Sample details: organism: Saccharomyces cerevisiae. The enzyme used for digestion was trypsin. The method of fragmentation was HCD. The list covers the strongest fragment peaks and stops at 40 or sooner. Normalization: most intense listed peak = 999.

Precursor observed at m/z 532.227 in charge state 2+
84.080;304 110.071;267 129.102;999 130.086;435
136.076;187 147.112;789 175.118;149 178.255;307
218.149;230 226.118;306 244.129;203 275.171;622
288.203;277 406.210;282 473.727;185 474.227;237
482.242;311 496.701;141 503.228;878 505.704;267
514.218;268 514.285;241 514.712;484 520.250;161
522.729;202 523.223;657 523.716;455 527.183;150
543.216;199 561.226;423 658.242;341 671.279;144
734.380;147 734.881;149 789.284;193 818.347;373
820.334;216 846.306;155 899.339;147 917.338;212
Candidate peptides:
- DKFENMGAK with an aluminium ion in place of three protons (+23.958 Da); the site is not settled [0.90]
Neutral mass: 1062.439 Da
Fragment assignments: K-17 immonium = 84.080 | y(1)-18 = 129.102 | y(1)-17 = 130.086 | y(1) = 147.112 | y(2) = 218.149 | b(2)-18 = 226.118 | b(2) = 244.129 | y(3) = 275.171 | y(4) = 406.210 | y(5)-17 = 503.228 | y(5) = 520.250 | precursor-18^2 = 523.223 | precursor-17^2 = 523.716 | int. KFE[Cation:Al]N = 543.216 | b(5) = 658.242 | b(6) = 789.284 | y(7) = 820.334 | b(7) = 846.306 | b(8)-18 = 899.339 | b(8) = 917.338